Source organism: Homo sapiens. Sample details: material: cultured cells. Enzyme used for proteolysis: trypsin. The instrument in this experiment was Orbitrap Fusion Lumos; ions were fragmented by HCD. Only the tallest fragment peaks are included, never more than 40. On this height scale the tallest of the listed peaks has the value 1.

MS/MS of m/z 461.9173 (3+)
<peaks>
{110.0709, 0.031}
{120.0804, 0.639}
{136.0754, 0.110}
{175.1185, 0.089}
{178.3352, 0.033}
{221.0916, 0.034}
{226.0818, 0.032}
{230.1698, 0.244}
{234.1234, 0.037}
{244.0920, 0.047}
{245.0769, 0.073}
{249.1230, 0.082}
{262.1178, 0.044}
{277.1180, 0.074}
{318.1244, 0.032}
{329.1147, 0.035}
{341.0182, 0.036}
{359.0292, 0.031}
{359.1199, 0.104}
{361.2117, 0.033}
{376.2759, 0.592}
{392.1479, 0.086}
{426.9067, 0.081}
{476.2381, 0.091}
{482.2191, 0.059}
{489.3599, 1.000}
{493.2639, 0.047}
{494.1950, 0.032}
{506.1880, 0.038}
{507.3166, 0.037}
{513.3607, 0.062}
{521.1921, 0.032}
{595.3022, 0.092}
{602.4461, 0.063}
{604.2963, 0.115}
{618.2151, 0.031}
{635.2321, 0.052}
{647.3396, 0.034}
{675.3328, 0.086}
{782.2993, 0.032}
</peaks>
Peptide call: FEDENFILK[TMT6plex]
Confidence in the match: 0.99
Other possibilities: none
Calculated monoisotopic mass: 1382.7285 Da
Intensity explained: 73%
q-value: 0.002
Protein match: Peptidyl-prolyl cis-trans isomerase A (PPIA, P62937)
Residues: 83-91
Taxon: Homo sapiens
Identified fragments: 120.0804 F immonium, 226.0818 int. EN-H2O, 230.1698 tag ion, 234.1234 int. NF-CO, 244.0920 int. EN, 245.0769 int. ED, 249.1230 a2, 262.1178 int. NF, 277.1180 b2, 359.1199 int. DEN, 376.2759 y1, 392.1479 b3, 489.3599 y2, 506.1880 int. DENF, 521.1921 b4, 602.4461 y3, 635.2321 b5, 782.2993 b6